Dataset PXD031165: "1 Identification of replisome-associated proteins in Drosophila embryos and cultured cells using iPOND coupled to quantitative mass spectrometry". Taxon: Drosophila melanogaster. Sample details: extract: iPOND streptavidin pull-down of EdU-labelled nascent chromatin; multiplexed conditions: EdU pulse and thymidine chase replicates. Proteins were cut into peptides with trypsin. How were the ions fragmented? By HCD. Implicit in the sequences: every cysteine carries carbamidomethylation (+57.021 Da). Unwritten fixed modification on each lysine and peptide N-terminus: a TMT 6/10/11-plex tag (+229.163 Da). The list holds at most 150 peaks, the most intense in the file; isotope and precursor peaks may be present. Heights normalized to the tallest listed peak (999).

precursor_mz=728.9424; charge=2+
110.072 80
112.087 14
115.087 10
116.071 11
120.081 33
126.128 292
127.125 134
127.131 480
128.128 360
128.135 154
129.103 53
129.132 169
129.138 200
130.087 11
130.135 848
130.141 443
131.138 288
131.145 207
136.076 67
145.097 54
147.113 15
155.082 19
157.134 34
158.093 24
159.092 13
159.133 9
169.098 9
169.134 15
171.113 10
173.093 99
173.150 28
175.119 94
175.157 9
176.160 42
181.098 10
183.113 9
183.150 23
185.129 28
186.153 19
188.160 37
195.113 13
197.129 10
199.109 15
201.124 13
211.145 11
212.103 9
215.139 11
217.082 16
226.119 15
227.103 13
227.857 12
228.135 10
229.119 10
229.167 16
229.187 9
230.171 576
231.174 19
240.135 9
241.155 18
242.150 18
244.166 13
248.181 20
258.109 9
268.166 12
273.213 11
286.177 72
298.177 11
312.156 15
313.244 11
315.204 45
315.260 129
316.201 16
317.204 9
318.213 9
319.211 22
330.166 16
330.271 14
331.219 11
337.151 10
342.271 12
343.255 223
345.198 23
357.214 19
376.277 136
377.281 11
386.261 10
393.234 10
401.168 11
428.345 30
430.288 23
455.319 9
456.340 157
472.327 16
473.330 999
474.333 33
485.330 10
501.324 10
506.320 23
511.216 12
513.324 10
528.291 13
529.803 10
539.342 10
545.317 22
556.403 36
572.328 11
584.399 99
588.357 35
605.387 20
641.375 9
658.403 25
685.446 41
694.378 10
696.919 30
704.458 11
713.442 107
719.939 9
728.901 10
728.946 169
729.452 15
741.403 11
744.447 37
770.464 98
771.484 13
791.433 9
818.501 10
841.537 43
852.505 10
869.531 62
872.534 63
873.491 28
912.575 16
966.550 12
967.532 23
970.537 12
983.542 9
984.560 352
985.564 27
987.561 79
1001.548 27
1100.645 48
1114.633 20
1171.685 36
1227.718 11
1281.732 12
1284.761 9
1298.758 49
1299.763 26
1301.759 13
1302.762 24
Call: LLQEGVDPK, confident
Mods: only the fixed ones | Elemental formula: C60[13C]8H115N13[15N]2O19 | Theoretical neutral mass: 1455.8703 Da | Error: -0.0 ppm | Organism: Drosophila melanogaster
Fragment matches: 126.128 reporter, 127.125 reporter, 127.131 reporter, 128.128 reporter, 128.135 reporter, 129.132 reporter, 129.138 reporter, 130.135 reporter, 130.141 reporter, 131.138 reporter, 131.145 reporter, 230.171 tag ion, 231.174 tag ion 13C, 242.150 int. LQ, 258.109 int. QE, 312.156 int. VDP, 315.260 a1, 343.255 b1, 376.277 y1, 377.281 y1 13C, 401.168 int. EGVD, 428.345 a2, 455.319 y2-H2O, 456.340 b2, 473.330 y2, 474.333 y2 13C, 556.403 a3, 584.399 b3, 588.357 y3, 685.446 a4, 713.442 b4, 719.939 prec-H2O^2, 728.946 prec^2, 729.452 prec^2 13C, 744.447 y5, 770.464 b5, 841.537 a6, 852.505 b6-NH3, 869.531 b6, 873.491 y6, 966.550 b7-H2O, 967.532 b7-NH3, 983.542 y7-H2O, 984.560 b7, 985.564 b7 13C, 1001.548 y7, 1114.633 y8